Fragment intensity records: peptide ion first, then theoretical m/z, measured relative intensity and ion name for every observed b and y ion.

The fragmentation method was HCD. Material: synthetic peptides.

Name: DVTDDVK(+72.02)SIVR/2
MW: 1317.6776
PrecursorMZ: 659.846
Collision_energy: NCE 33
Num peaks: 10
175.119 100 y1+
215.103 25 b2+
274.187 4 y2+
316.150 8 b3+
474.303 13 y4+
674.420 33 y5+
773.488 13 y6+
888.515 33 y7+
1003.542 25 y8+
1104.589 41 y9+

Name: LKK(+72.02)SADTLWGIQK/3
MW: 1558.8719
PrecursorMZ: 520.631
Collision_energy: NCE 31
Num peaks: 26
138.089 1 y2++
147.113 18 y1+
242.186 6 b2+
265.171 1 b4++
275.171 20 y2+
300.689 1 b5++
316.182 7 y5++
358.203 9 b6++
388.255 6 y3+
408.727 6 b7++
442.302 12 b3+
445.277 54 y4+
465.269 2 b8++
529.334 3 b4+
558.308 1 b9++
600.372 4 b5+
631.356 100 y5+
715.398 7 b6+
744.440 10 y6+
816.446 27 b7+
845.488 6 y7+
929.530 12 b8+
960.515 3 y8+
1031.552 1 y9+
1118.584 1 y10+
1172.631 3 b10+

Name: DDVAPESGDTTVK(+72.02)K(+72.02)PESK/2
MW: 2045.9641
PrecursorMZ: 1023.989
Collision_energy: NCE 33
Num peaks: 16
147.113 8 y1+
231.061 16 b2+
234.145 21 y2+
330.130 42 b3+
460.240 100 y4+
660.356 33 y5+
823.910 21 y14++
860.472 33 y6+
959.541 11 y7+
1060.589 13 y8+
1161.636 12 y9+
1276.663 8 y10+
1333.685 15 y11+
1420.717 19 y12+
1549.759 8 y13+
1646.812 29 y14+

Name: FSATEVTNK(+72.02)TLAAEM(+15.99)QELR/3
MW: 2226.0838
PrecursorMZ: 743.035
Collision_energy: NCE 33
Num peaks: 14
175.119 68 y1+
235.108 42 b2+
288.203 22 y2+
407.193 22 b4+
417.246 17 y3+
482.232 13 y8++
545.304 19 y4+
635.304 12 b6+
692.340 25 y5+
821.382 39 y6+
892.419 77 y7+
963.456 100 y8+
1076.541 40 y9+
1177.588 30 y10+

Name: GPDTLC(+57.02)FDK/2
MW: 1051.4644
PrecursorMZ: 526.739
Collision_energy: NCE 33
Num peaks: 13
147.113 37 y1+
155.081 46 b2+
262.140 23 y2+
270.108 40 b3+
341.665 2 y5++
371.156 11 b4+
409.208 38 y3+
484.240 3 b5+
498.229 31 y8++
569.239 68 y4+
682.323 47 y5+
783.371 56 y6+
898.398 100 y7+

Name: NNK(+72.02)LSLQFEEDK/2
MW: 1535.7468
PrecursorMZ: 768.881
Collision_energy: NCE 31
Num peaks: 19
147.113 17 y1+
229.093 17 b2+
262.140 18 y2+
391.182 13 y3+
429.209 100 b3+
520.225 14 y4+
542.293 4 b4+
629.325 3 b5+
638.314 7 b10++
667.293 26 y5+
695.828 1 b11++
795.352 16 y6+
870.468 1 b7+
908.436 14 y7+
995.468 77 y8+
1017.536 3 b8+
1108.552 46 y9+
1146.579 1 b9+
1308.668 12 y10+

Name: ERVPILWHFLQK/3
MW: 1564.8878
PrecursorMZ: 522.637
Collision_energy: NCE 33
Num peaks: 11
147.113 89 y1+
336.695 25 y5++
385.219 79 b3+
388.255 28 y3+
516.293 74 b8++
535.324 47 y4+
589.827 77 b9++
595.356 91 b5+
672.383 65 y5+
708.440 100 b6+
894.520 37 b7+